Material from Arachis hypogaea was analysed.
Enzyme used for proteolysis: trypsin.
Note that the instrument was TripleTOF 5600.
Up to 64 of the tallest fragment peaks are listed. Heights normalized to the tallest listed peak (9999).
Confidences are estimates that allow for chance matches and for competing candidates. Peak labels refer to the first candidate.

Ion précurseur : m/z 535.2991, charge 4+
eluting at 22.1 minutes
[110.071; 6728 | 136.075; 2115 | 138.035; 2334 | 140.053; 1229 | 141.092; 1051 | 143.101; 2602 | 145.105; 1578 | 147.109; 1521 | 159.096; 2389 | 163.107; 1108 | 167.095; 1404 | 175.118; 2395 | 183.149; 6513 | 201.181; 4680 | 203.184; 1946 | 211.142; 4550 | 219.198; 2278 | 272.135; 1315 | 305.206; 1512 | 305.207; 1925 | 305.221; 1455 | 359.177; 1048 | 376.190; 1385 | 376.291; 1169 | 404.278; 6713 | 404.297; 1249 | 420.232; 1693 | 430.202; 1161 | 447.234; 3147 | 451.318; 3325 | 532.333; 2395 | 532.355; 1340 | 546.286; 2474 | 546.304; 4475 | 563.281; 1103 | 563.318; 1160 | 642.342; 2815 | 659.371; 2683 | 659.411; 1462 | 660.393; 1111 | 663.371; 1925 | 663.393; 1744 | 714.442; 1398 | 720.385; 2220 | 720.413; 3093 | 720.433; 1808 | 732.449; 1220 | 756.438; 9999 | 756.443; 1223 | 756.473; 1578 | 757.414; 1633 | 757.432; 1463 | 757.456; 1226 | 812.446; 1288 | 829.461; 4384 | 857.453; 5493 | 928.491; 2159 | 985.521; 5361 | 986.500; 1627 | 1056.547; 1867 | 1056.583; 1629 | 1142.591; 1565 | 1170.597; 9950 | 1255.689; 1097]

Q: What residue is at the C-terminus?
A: That is arginine (R).

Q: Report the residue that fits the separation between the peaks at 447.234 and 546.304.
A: The spacing of 99.070 matches valine (V), whose residue mass is 99.068.

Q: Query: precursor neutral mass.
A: Applying (m/z − 1.00728) × 4 yields 2137.167 Da.

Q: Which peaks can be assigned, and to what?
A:
175.118 → y1 +R
376.190 → y3 +SN
447.234 → y4 +A
546.304 → y5 +V
659.371 → y6 +L
756.438 → y7 +P
404.278 → b1 +[iTRAQ8plex]-V
663.371 → b3 +MQ
720.413 → b4 +G
857.453 → b5 +H
928.491 → b6 +A
985.521 → b7 +G
1056.547 → b8 +A
1170.597 → b9 +N
642.342 → b10++ +L
272.135 → y2-NH3
430.202 → y4-NH3
420.232 → b5-H2O++
376.291 → a1
829.461 → a5
1142.591 → a9
183.149 → PL-CO internal
211.142 → PL internal
110.071 → imm H

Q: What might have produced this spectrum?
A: [iTRAQ8plex]-VMQGHAGANLVPLVASNR
Confidence: 99%

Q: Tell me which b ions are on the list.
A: b1, b3, b4, b5, b6, b7, b8, b9 and b10.

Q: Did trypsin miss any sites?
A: Missed cleavages: none.

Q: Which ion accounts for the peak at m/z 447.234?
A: Peak at m/z 447.234, assigned y4: the last 4 residues (ASNR), charge 1+.